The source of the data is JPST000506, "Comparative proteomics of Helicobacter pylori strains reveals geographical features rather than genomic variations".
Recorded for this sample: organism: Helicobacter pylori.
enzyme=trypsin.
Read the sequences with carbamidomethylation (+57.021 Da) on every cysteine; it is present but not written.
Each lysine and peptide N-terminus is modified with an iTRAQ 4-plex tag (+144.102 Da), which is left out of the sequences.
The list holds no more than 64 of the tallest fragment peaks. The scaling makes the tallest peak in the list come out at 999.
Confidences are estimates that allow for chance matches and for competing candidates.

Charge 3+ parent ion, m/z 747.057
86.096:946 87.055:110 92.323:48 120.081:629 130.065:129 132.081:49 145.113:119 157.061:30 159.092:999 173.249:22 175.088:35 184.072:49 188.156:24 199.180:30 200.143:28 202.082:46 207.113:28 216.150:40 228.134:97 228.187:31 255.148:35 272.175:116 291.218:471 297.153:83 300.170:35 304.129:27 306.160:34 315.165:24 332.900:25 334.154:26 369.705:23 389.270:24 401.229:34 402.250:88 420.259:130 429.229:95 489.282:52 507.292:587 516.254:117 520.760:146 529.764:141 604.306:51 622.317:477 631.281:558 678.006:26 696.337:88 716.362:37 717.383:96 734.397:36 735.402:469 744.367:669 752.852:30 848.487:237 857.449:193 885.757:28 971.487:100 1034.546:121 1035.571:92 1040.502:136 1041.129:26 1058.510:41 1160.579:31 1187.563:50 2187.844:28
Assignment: AANDDLLNSFWLLDSEK (prob. 99%)
Chemical formula: C95[13C]6H155N23[15N]2O32; Monoisotopic mass: 2238.1412 Da; Matched intensity: 79%; Bonds covered: 13 of 16; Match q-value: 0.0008; Precursor neutral mass: 2238.149 Da
Ion assignments: 291.22 [y1], 420.26 [y2], 507.29 [y3], 622.32 [y4], 735.40 [y5], 848.49 [y6], 216.15 [b1], 401.23 [b3], 516.25 [b4], 631.28 [b5], 744.37 [b6], 857.45 [b7], 971.49 [b8], 402.25 [y2-H2O], 489.28 [y3-H2O], 604.31 [y4-H2O], 717.38 [y5-H2O], 184.07 [int NS-H2O], 202.08 [int NS], 228.13 [int LN], 272.18 [int WL-CO], 300.17 [int WL], 306.16 [int FW-CO], 315.17 [int LNS], 334.15 [int FW], 86.10 [Imm-L/I], 87.06 [Imm-N], 120.08 [Imm-F], 159.09 [Imm-W]